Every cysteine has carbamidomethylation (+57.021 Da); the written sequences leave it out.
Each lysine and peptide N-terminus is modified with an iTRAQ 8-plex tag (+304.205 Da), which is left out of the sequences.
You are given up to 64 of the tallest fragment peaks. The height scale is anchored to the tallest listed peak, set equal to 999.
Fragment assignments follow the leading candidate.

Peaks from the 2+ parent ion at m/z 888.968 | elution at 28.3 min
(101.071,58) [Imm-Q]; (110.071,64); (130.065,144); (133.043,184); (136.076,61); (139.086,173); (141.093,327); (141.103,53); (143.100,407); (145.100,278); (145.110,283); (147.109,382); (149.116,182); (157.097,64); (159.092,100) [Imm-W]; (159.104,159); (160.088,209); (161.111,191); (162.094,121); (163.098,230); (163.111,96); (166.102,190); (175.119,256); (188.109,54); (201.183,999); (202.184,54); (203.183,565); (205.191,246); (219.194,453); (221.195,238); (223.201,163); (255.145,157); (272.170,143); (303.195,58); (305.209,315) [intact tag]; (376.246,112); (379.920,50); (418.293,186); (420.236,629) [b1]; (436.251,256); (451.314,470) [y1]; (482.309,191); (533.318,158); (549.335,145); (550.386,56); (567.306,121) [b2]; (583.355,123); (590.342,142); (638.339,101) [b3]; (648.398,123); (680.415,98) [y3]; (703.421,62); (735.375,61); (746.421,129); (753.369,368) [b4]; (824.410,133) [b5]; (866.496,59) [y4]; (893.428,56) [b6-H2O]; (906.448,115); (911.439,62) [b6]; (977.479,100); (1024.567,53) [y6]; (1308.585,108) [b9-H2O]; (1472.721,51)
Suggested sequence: DFADASWTQK
Match confidence: 0.99
Could also be: none close
Modified residues: only the fixed ones | Elemental formula: C66[13C]14H121N19[15N]2O24 | Monoisotopic mass: 1775.9304 Da | Explained intensity: 23% | Bonds covered: 8 of 9 | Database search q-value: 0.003 | Source protein: Blue-copper-protein-like protein (MAE_17220, B0JW64) | Protein's organism: Microcystis aeruginosa | Precursor neutral mass: 1775.921 Da | Order not shown by the fragments: T8-Q9

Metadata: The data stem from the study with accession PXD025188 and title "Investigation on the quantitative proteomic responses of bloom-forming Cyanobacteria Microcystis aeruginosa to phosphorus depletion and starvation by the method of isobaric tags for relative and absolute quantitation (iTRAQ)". The origin of the sample is Microcystis aeruginosa. The sample: strain: FACHB-905; material: cells; medium: BG-11 with varied phosphorus; time: 7 days; mixed conditions: phosphorus 5.4 mg/L (2 replicates), 0.054 mg/L (3 replicates), 0 mg/L (3 replicates); fraction: SCX fraction 8. Protein digestion was performed with trypsin. How were the spectra acquired? On Q Exactive HF, using HCD.